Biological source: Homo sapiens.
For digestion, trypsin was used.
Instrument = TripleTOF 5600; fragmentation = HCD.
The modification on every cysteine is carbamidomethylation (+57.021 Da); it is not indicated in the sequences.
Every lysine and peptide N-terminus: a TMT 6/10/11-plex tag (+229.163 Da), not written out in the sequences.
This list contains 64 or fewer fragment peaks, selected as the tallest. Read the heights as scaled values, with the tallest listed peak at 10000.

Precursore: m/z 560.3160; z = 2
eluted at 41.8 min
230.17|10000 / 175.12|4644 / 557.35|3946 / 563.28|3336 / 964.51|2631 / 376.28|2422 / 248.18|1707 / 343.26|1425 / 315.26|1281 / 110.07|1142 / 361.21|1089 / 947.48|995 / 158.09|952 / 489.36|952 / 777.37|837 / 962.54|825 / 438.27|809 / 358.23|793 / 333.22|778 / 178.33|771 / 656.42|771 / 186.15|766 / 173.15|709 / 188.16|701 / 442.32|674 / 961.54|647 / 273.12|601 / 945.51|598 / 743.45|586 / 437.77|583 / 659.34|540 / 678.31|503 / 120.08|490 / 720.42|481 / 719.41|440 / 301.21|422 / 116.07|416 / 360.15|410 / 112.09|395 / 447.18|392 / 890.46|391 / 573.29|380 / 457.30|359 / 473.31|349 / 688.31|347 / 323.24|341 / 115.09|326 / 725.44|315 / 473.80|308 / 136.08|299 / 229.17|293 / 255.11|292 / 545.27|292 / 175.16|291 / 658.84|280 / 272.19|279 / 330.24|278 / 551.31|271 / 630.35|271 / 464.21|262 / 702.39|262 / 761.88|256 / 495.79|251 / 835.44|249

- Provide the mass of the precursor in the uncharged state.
  Mass (neutral) 1118.617 Da, computed as (m/z − 1.00728) × 2.

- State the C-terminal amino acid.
  R, arginine.

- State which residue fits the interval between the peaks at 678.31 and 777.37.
  Peak-to-peak difference 99.06; matches valine (V), residue mass 99.07.

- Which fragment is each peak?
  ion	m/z
y1	175.12
y4	464.21
y5	563.28
y6	678.31
y7	777.37
b1	343.26
b2	442.32
b3	557.35
b4	656.42
b5	743.45
b7	945.51
y1-NH3	158.09
y2-NH3	273.12
y3-NH3	360.15
y4-NH3	447.18
y5-H2O	545.27
b5-H2O	725.44
a1	315.26
precursor-H2O++	551.31
Imm-R-NH3	112.09
intact tag	230.17

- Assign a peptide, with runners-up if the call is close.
  IVDVSSDR (0.99)